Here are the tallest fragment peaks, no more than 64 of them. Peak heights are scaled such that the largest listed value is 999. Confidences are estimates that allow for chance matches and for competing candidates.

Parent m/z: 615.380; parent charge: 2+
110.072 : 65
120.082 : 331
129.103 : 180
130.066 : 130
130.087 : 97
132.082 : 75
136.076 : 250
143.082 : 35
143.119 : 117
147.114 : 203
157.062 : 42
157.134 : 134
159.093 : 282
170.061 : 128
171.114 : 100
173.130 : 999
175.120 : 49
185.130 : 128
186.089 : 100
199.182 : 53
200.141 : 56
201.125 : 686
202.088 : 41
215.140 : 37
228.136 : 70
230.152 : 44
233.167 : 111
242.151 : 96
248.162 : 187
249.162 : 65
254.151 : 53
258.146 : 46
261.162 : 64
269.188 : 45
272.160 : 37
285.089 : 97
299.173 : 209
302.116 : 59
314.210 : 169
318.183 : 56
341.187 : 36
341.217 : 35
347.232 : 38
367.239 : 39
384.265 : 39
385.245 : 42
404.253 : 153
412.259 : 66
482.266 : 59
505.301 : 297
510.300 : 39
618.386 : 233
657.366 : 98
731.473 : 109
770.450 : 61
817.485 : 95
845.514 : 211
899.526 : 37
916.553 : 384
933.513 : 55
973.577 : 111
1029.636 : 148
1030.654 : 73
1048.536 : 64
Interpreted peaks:
mz,ion
147.114,y1 +K
248.162,y2 +T
347.232,y3 +V
404.253,y4 +G
505.301,y5 +T
618.386,y6 +I
731.473,y7 +L
845.514,y8 +N
916.553,y9 +A
1029.636,y10 +I
201.125,b2 +SL
314.210,b3 +I
385.245,b4 +A
129.103,y1-H2O
130.087,y1-NH3
230.152,y2-H2O
899.526,y9-NH3
367.239,b4-H2O
482.266,b5-NH3
173.130,a2
157.134,IA-CO internal
185.130,IA internal
186.089,AN internal
200.141,NL-CO internal
215.140,IT internal
228.136,NL internal
254.151,ITG-H2O internal
258.146,TGV internal
272.160,ITG internal
299.173,IAN internal
412.259,LIAN internal
First choice: SLIANLITGVTK
P(correct): 0.99
Could also be: none
Modifications: none; Chemical formula: C55H100N14O17; Monoisotopic mass: 1228.7391 Da; Explained intensity: 64%; Backbone bonds with an ion: 10 of 11; Source protein: Large ribosomal subunit protein uL6 (RPL9B, Q5AEN2); Location: 73-84; Residues whose order the peaks leave open: S1-L2

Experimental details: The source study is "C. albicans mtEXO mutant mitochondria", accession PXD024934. Sampled organism(s): Candida albicans. Sample conditions: material: isolated mitochondria; extract: FASP trypsin digest. Peptides were generated by digestion with trypsin. Instrument: LTQ Orbitrap Elite, HCD.